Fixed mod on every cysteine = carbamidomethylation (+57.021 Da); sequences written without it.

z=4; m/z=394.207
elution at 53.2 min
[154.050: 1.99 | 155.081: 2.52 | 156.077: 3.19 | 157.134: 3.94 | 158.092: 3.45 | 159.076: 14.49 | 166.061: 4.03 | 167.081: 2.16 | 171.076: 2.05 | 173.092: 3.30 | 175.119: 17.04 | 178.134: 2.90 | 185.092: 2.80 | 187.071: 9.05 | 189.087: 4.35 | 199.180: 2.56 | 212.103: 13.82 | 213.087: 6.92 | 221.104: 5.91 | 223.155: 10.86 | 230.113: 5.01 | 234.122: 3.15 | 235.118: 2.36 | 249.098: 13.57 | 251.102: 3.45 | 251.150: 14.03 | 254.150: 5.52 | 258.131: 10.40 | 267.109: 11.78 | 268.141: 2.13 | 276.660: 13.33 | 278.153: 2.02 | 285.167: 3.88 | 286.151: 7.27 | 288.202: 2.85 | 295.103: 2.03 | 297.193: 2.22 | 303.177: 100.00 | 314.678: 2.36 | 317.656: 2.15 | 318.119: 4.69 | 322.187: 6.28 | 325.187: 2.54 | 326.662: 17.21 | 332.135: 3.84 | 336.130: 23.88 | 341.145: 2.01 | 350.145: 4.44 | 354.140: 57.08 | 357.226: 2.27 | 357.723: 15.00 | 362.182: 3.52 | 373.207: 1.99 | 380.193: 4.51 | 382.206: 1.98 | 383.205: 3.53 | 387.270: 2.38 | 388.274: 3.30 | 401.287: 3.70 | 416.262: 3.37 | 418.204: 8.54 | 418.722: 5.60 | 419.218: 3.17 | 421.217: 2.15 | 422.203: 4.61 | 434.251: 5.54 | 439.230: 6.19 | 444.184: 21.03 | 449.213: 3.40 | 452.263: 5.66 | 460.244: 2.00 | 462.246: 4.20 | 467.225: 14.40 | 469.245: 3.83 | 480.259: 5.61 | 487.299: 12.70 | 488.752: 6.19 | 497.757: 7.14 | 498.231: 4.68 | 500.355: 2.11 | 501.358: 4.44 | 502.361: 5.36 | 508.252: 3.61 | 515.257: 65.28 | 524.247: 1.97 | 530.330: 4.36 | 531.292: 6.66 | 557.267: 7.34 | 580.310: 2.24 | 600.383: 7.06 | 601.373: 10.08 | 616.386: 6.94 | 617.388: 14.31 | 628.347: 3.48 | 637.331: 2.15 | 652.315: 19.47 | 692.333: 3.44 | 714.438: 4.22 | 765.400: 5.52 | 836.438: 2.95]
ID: SEHILGTALHPDQR
P(correct): 99%
Alternative assignments: none close
Modifications: none | Theoretical neutral mass: 1572.8009 Da | Explained intensity: 66%
Peak identities: y1 at 175.119, y2 at 303.177, y3 at 418.204, y4 at 515.257, y4 2+ at 258.131, y5 at 652.315, y5 2+ at 326.662, y6 at 765.400, y6 2+ at 383.205, y7 at 836.438, y7 2+ at 418.722, y8 2+ at 469.245, y9 2+ at 497.757, b3 at 354.140, b4 at 467.225, b5 at 580.310, b6 at 637.331, y1-NH3 at 158.092, y2-H2O at 285.167, y2-NH3 at 286.151, y4-NH3 at 498.231, y5-H2O 2+ at 317.656, y8-H2O 2+ at 460.244, y9-H2O 2+ at 488.752, b3-H2O at 336.130, b4-H2O at 449.213, a2 at 189.087, a4 at 439.230, internal TA-H2O at 155.081, internal GT at 159.076, internal TA at 173.092, internal PD-CO at 185.092, internal GTA-H2O at 212.103, internal PD at 213.087, internal HI-CO at 223.155, internal GTA at 230.113, internal HP at 235.118, internal EH-H2O at 249.098, internal HI at 251.150, internal EH at 267.109, internal ALH at 322.187, internal PDQ at 341.145, internal HPD at 350.145, internal EHI-H2O at 362.182, internal EHI at 380.193

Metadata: Species in the dataset: Alteromonas macleodii and Ruegeria pomeroyi DSS-3. Conditions of this sample: strain: DSS-3; material: cells; medium: glucose + acetate. The proteins had been digested by trypsin. Source instrument: Orbitrap Fusion.